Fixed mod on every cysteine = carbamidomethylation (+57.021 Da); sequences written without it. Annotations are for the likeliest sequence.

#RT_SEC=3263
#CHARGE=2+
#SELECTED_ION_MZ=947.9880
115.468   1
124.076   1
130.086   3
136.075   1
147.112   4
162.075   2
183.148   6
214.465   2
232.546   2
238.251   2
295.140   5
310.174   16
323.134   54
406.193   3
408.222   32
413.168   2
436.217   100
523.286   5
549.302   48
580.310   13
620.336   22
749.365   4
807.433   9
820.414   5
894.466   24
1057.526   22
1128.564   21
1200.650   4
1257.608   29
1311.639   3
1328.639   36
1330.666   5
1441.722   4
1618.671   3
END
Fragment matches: y1-NH3 130.086, imm(Y) 136.075, y1 147.112, y2 310.174, b3-NH3 323.134, b4-NH3 436.217, y4 523.286, b5-NH3 549.302, y5 580.310, b6-NH3 620.336, y7 807.433, b8-NH3 820.414, y8 894.466, y9 1057.526, y10 1128.564, y11 1257.608, y12 1328.639, y13 1441.722
Likeliest peptide: QNPLLAEAYSNLGNVYK isolated at M+1 - 0.85
Modified residues: none
Formula: C85H132N22O27
Calculated monoisotopic mass: 1892.9632 Da
Share of listed intensity explained: 84%
Order taken from the database: Q1-L4, N11-L12, N14-V15

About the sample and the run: The sample under study is from Homo sapiens. Proteolytic enzyme: trypsin. Fragmentation by HCD.